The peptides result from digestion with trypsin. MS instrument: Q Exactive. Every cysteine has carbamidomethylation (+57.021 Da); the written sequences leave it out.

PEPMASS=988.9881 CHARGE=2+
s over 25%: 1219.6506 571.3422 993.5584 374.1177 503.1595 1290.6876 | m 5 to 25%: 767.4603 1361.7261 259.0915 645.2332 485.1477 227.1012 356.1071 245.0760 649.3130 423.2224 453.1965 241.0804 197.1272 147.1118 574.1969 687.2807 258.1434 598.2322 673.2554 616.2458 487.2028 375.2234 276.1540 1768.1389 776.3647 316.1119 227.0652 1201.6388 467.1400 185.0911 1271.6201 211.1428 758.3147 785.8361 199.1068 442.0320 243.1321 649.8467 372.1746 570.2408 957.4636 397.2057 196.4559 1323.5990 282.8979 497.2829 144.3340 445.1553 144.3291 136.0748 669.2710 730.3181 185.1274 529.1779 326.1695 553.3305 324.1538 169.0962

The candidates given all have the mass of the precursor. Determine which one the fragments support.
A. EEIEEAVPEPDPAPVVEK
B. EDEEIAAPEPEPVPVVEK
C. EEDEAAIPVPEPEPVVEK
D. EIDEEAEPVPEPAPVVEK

B; EDEEIAAPEPEPVPVVEK.

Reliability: confident, 99%
Annotation:
y1	147.1118
y2	276.1540
y3	375.2234
y5	571.3422
y7	767.4603
y9	993.5584
y9(2+)	497.2829
y11	1219.6506
y12	1290.6876
y13	1361.7261
b2	245.0760
b3	374.1177
b4	503.1595
b5	616.2458
b6	687.2807
b7	758.3147
y2-H2O	258.1434
y5-H2O	553.3305
y11-H2O	1201.6388
b2-H2O	227.0652
b3-H2O	356.1071
b4-H2O	485.1477
b5-H2O	598.2322
b6-H2O	669.2710
a7	730.3181
AP internal	169.0962
IA internal	185.1274
PV internal	197.1272
PE-CO internal	199.1068
PE internal	227.1012
EE-H2O internal	241.0804
EI internal	243.1321
EE internal	259.0915
PEP internal	324.1538
EPV internal	326.1695
EEI internal	372.1746
PEPV internal	423.2224
PEPE internal	453.1965
DEEI internal	487.2028
PEPEPV internal	649.3130